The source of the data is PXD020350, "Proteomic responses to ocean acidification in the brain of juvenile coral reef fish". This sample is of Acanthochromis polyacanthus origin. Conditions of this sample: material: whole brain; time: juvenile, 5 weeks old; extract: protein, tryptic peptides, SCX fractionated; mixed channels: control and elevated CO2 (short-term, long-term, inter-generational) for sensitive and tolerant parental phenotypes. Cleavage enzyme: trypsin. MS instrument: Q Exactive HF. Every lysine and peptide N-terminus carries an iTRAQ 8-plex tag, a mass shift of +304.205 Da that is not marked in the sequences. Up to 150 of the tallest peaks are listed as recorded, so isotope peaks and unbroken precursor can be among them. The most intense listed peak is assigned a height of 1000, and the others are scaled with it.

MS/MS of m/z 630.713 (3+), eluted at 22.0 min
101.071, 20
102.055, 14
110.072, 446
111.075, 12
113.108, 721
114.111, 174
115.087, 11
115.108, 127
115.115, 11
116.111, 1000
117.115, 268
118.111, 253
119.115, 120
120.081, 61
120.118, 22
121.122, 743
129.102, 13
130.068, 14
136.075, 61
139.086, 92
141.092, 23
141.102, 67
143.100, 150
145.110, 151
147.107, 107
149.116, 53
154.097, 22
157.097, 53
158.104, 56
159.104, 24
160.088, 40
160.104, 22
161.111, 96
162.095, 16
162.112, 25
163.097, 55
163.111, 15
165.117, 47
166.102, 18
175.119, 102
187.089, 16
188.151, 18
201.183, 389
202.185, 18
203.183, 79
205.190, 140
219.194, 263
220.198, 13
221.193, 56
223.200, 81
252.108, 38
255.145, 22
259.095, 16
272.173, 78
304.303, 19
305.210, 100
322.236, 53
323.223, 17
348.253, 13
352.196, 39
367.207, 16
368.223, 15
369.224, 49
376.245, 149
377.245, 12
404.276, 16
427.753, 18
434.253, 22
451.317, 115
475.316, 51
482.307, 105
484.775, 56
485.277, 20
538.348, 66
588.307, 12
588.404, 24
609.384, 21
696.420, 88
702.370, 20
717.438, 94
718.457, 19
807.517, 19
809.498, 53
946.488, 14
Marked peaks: 451.32: y(1) +K, 538.35: y(2) +S, 609.38: y(3) +A, 696.42: y(4) +S, 809.50: y(5) +L, 376.25: b(1) +A, 475.32: b(2) +V, 588.40: b(3) +I, 717.44: b(4) +E, 427.75: b(5)++ +H, 484.78: b(6)++ +N, 348.25: a(1), 102.06: imm E, 110.07: imm H, 305.21: cleaved tag, 113.11: reporter, 114.11: reporter, 115.11: reporter, 115.12: reporter, 116.11: reporter, 117.12: reporter, 118.11: reporter, 119.12: reporter, 120.12: reporter, 121.12: reporter, 111.08: imm H 13C, 377.25: b(1) 13C, 485.28: b(6)++ 13C
Putative peptide: AVIEHNLLSASK (99%)
Chemical formula: C70[13C]14H144N22[15N]2O24; Calculated monoisotopic mass: 1889.1196 Da; Matched intensity: 61%; Bonds covered: 11 of 11; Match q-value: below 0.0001; Neutral mass: 1889.117 Da; Order not fixed by the main ion series: none